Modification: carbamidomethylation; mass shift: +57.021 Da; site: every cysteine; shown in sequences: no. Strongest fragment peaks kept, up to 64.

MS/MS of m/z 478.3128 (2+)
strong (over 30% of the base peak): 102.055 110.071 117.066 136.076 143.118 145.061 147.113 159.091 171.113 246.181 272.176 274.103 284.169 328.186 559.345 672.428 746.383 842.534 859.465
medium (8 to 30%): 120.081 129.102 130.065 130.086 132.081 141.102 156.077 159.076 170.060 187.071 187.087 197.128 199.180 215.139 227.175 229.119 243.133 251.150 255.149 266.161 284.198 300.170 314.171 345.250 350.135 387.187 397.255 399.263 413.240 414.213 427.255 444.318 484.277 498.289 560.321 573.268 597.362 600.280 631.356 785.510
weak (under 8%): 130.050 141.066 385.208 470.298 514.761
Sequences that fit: {"LGILDVVVK": 0.99}
Modifications: none | Molecular formula: C45H82N10O12 | Calculated mass: 954.6114 Da | Matched intensity: 38% | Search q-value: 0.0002 | Protein: Peroxisomal bifunctional enzyme (Ehhadh, Q9DBM2) | Position in protein: 164-172 | Protein's organism: Mus musculus | Measured neutral mass: 954.611 Da
Matched peaks: {"y1": 147.113, "y2": 246.181, "y3": 345.250, "y4": 444.318, "y5": 559.345, "y6": 672.428, "y7": 785.510, "y8": 842.534, "b2": 171.113, "b3": 284.198, "y1-H2O": 129.102, "y1-NH3": 130.086, "a2": 143.118, "internal DVV": 314.171, "internal LDV": 328.186, "internal DVVV": 413.240, "internal LDVV": 427.255}
Probable co-eluting peptide: SGELWLDAYLHK [z=3] - b2 145.061, b3 274.103, y2 284.169, b4 387.187, y3 397.255, y4 560.321, b5 573.268, y5 631.356, y6 746.383, y7 859.465

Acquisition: The sample comes from Mus musculus. Experimental condition: genotype: wild type; material: intestine; extract: integral membrane fraction (carbonate-extracted); time: adult. For digestion, trypsin was used.